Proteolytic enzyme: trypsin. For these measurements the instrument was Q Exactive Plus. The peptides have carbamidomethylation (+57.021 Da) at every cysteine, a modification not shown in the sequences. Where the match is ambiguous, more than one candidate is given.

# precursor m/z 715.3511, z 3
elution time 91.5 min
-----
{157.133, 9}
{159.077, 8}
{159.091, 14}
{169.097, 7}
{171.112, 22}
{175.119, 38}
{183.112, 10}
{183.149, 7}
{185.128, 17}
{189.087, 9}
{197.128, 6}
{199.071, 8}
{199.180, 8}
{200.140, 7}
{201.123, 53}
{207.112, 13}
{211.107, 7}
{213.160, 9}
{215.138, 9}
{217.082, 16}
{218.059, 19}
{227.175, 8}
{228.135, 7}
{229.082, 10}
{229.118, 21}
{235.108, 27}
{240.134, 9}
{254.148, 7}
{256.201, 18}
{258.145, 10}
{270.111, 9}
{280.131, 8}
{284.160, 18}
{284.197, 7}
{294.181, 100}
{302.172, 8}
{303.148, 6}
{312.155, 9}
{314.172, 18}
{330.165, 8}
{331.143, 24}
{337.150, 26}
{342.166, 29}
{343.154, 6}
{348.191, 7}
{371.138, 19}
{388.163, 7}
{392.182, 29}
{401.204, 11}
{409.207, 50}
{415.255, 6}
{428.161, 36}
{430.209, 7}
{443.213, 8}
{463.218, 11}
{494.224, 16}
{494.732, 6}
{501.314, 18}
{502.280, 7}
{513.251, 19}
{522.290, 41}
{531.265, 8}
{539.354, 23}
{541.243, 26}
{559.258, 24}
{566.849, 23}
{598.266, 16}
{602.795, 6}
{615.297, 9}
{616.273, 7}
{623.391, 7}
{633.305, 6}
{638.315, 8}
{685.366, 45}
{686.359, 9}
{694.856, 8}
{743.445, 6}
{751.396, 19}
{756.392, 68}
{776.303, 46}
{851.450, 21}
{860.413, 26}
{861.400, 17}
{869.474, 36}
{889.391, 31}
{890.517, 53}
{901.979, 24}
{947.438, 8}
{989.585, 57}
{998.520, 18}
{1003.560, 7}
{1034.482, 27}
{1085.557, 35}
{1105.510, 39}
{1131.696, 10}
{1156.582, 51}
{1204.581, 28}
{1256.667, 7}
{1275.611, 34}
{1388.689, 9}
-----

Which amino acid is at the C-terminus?
K, that is, lysine.

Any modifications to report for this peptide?
No modifications to list.

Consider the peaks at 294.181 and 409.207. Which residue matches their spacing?
Spacing 115.026 -> aspartate (D), residue mass 115.027.

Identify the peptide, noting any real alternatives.
EVCGIGCLVASELAYLDFK
P(correct): 99%
Alternatives: none found

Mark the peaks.
157.133  internal LA-CO
159.077  internal AS
171.112  internal GI
185.128  internal LA
189.087  internal SE-CO
199.071  internal SE-H2O
201.123  a(2)
207.112  internal AY-CO
211.107  b(2)-H2O
213.160  internal LV
217.082  internal SE
218.059  internal CG
228.135  internal GIG
229.118  b(2)
235.108  internal AY
240.134  internal VAS-H2O
258.145  internal VAS
284.197  internal LVA
294.181  y(2)
312.155  internal SEL-H2O
314.172  internal ELA
330.165  internal SEL
331.143  internal CGI
348.191  internal LAY
371.138  b(3)-H2O
388.163  internal CGIG
392.182  y(3)-NH3
401.204  internal ASEL
409.207  y(3)
428.161  b(4)-H2O
430.209  internal VCGI
463.218  internal AYLD
522.290  y(4)
541.243  b(5)-H2O
559.258  b(5)
598.266  b(6)-H2O
616.273  b(6)
756.392  y(6)
776.303  b(7)
861.400  a(8)
869.474  y(7)
889.391  b(8)
998.520  y(8)
1085.557  y(9)
1156.582  y(10)

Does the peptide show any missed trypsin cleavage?
Zero missed sites.

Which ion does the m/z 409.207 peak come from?
m/z 409.207 is labelled y(3), which refers to the last 3 residues (DFK), charge 1+.

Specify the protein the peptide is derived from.
Phosphoglycerate kinase (PTTT1_LOCUS21198, A0A8J9S5R0), residues 195 to 213.

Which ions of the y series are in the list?
y2, y3, y4, y6, y7, y8, y9 and y10.